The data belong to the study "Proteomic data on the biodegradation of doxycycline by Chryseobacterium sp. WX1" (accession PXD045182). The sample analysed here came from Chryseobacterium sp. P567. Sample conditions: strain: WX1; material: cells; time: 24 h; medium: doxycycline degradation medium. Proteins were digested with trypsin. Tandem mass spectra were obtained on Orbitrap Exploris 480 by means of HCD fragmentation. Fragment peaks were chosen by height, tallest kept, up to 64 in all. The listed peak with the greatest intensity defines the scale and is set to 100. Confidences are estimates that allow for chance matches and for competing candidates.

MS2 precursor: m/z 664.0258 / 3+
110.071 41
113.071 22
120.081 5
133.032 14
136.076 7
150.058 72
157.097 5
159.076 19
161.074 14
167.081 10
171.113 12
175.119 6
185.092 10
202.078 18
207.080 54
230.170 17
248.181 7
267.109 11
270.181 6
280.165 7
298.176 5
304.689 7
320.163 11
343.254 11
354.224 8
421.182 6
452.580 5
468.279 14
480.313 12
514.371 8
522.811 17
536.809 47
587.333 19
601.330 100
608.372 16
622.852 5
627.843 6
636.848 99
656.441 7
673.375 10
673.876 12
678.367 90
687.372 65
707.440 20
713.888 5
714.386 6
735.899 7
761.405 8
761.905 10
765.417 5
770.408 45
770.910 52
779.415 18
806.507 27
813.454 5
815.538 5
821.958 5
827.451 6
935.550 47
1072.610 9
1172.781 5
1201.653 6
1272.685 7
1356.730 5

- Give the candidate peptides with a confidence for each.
  (tmt)-LHQVVEHEATPSILGM (prob. 99%)

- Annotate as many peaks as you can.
  Imm-H 110.071, y1 150.058, int(PS-CO) 157.097, int(PS-H2O) 167.081, int(LG) 171.113, int(PS) 185.092, y2 207.080, tag ion 230.170, int(EH) 267.109, int(PSI-H2O) 280.165, int(PSI) 298.176, b3²⁺ 304.689, y3 320.163, b1 343.254, b4²⁺ 354.224, b6²⁺ 468.279, b2 480.313, b7²⁺ 536.809, b8²⁺ 601.330, b3 608.372, b9-H2O²⁺ 627.843, b9²⁺ 636.848, b10-H2O²⁺ 678.367, b10²⁺ 687.372, b4 707.440, b11²⁺ 735.899, b12-H2O²⁺ 770.408, b12-H2O²⁺ 13C 770.910, b12²⁺ 779.415, b5 806.507, b13-NH3²⁺ 827.451, b6 935.550, b7 1072.610, b8 1201.653, b9 1272.685

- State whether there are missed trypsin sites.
  Missed cleavages: none.

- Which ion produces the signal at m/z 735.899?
  The peak at m/z 735.899 is b11²⁺: the first 11 residues (LHQVVEHEATP), charge 2+.

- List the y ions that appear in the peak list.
  y1, y2 and y3.

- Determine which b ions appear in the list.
  b1, b2, b3, b4, b5, b6, b7, b8, b9, b10, b11 and b12.